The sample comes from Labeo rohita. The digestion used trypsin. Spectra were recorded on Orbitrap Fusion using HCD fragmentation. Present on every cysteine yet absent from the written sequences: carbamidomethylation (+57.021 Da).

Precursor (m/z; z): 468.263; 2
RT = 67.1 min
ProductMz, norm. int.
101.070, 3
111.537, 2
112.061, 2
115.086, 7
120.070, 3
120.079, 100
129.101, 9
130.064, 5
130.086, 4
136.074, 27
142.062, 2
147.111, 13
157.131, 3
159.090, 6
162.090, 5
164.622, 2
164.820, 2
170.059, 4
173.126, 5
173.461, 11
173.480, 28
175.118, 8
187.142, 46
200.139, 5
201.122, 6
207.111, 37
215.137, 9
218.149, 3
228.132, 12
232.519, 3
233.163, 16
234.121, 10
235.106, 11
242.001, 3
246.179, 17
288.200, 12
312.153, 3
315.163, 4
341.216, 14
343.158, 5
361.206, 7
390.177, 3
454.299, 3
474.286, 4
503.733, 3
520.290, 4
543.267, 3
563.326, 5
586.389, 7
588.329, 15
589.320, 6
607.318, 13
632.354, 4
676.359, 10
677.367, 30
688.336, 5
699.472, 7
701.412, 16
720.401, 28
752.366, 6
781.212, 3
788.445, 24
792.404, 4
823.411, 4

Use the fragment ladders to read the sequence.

With m/z 468.263 and charge 2+, the precursor has a neutral mass of 934.511 Da.

Starting from water plus a proton (19.018), the y series reads from the C-terminus:
y1 147.111: +128.093 = K
y2 246.179: +99.068 = V
y3 361.206: +115.027 = D
y4 474.286: +113.080 = L/I
y5 588.329: +114.043 = N
y6 701.412: +113.083 = L/I
y7 788.445: +87.033 = S
From the last y ion to the whole peptide (MH+): 147.07 = F

For the matched peptide, FSLNLDVK, the calculated mass is 934.512 Da. Caveat: nothing in these steps tells L from I.

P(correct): 0.99
What each peak is:
mz,ion
147.111,y(1) +K
246.179,y(2) +V
361.206,y(3) +D
474.286,y(4) +L
588.329,y(5) +N
701.412,y(6) +L
788.445,y(7) +S
235.106,b(2) +FS
129.101,y(1)-H2O
130.086,y(1)-NH3
207.111,a(2)
315.163,int. SLN
341.216,int. LNL
343.158,int. NLD
120.079,imm(F)